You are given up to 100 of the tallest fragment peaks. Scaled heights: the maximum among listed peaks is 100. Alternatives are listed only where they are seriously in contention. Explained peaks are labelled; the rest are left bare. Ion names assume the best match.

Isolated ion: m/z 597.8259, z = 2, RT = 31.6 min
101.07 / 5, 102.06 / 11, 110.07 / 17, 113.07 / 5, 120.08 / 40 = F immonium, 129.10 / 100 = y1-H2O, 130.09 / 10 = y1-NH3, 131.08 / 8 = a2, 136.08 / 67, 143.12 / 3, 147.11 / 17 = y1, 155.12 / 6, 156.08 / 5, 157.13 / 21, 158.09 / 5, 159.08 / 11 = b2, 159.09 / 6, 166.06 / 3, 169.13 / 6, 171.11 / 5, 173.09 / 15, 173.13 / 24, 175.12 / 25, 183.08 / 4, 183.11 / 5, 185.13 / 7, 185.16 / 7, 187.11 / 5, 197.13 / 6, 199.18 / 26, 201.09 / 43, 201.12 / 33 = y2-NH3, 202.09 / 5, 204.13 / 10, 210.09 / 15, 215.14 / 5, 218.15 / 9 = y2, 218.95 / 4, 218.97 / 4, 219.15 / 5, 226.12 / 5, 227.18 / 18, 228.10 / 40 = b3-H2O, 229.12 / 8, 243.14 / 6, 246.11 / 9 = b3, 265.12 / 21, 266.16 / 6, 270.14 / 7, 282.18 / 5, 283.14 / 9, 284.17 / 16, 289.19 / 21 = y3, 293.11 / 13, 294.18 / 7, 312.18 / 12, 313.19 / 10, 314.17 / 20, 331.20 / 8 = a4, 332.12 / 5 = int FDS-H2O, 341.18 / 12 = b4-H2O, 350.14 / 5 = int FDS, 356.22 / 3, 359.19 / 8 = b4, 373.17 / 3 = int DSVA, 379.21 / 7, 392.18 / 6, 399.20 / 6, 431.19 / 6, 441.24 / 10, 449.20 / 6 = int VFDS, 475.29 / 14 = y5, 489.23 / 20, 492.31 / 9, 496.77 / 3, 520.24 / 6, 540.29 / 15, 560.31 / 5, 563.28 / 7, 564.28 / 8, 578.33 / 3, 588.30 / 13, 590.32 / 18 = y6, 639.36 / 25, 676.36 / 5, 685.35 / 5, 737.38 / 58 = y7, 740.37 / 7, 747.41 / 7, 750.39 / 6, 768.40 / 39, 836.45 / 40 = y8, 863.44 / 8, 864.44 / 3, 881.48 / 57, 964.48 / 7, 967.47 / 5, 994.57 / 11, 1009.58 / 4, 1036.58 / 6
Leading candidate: ASSLVFDSVAAK
How sure: 0.99
Mods: none
Formula: C53H87N13O18
Monoisotopic mass: 1193.6292 Da
Share of listed intensity explained: 36%
Backbone bonds with an ion: 9 of 11
Observed mass: 1193.637 Da
Residues the ladder does not order: A1-S2, S8-V9

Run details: Protease: trypsin. Spectrometer: Q Exactive.